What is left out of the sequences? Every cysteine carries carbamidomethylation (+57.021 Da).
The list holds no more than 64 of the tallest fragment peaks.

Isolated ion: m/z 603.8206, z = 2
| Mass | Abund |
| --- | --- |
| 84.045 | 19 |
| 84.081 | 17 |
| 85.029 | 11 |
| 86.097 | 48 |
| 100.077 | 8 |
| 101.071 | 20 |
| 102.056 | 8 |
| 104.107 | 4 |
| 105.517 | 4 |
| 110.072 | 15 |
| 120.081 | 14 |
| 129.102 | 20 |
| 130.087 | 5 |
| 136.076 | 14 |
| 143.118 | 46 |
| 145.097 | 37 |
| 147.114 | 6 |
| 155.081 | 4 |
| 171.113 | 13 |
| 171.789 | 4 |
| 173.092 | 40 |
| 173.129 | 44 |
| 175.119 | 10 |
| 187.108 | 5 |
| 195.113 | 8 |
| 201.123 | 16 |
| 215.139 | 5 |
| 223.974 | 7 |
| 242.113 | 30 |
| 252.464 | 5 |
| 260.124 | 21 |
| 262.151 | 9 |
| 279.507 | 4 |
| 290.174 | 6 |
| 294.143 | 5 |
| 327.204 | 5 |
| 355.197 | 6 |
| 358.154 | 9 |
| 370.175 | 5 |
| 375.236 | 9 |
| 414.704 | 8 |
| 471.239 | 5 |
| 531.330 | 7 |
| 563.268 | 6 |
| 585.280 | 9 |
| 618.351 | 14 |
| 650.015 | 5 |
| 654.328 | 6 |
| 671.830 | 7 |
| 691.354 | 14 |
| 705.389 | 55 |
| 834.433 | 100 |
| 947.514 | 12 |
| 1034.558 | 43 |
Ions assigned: 175.119: y1 +R, 262.151: y2 +S, 375.236: y3 +I, 531.330: y5 +GV, 618.351: y6 +S, 705.389: y7 +S, 834.433: y8 +E, 947.514: y9 +I, 173.092: b2 +TA, 260.124: b3 +S, 155.081: b2-18, 242.113: b3-18, 355.197: b4-18, 145.097: a2, 173.129: internal-SI-28, 201.123: internal-SI, 84.045: imm. E-18, 86.097: imm. L/I, 102.056: imm. E
Sequence: TASIESSGVISR
Reliability: 99%
Mods: none
Elemental formula: C49H87N15O20
Theoretical neutral mass: 1205.6252 Da
Matched intensity: 57%
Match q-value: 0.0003
Precursor neutral mass: 1205.627 Da

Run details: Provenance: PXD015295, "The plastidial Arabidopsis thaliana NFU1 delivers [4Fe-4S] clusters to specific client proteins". The sample is from Arabidopsis thaliana. The peptides result from digestion with trypsin. The mass spectrometer used for acquisition was Q Exactive. Processing: isotope clusters collapsed and converted to charge 1; other peaks left as measured.